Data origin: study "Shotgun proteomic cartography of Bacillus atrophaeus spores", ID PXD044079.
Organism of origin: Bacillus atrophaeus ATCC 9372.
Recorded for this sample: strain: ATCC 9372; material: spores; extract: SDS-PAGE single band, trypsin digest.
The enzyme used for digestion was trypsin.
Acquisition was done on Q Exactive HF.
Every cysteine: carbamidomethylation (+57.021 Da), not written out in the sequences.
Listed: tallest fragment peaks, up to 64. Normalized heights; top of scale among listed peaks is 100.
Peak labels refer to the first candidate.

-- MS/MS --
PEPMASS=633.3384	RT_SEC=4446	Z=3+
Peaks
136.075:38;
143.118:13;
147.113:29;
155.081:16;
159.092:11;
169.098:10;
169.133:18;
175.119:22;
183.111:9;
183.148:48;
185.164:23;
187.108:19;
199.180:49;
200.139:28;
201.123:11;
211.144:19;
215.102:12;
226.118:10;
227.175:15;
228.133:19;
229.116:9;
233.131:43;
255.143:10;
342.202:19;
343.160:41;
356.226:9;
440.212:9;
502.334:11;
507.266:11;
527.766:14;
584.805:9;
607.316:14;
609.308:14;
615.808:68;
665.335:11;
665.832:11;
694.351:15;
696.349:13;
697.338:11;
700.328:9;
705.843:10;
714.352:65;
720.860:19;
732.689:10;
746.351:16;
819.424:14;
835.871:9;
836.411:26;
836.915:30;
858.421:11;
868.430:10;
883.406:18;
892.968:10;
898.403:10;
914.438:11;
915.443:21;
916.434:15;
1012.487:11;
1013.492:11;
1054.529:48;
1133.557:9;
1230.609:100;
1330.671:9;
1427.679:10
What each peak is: y_1 = 147.113, Imm-W = 159.092, a_2 = 199.180, b_2 = 227.175, b_3 = 342.202, int DVQ = 343.160, y_9^2 = 615.808, y_11-NH3^2 = 720.860, y_14^2 = 892.968, y_8 = 1133.557, y_9 = 1230.609
Call: ILDVQVPEEEWEKRK, probability 0.99
Mods: none; Elemental formula: C85H136N22O27; Calculated monoisotopic mass: 1896.9945 Da; Mass error: -0.6 ppm; Cleavages seen: 6 of 14; Protein match: Dihydroxy-acid dehydratase (ilvD, A0ABM5LXL3); Location: 511-525; Species: Bacillus atrophaeus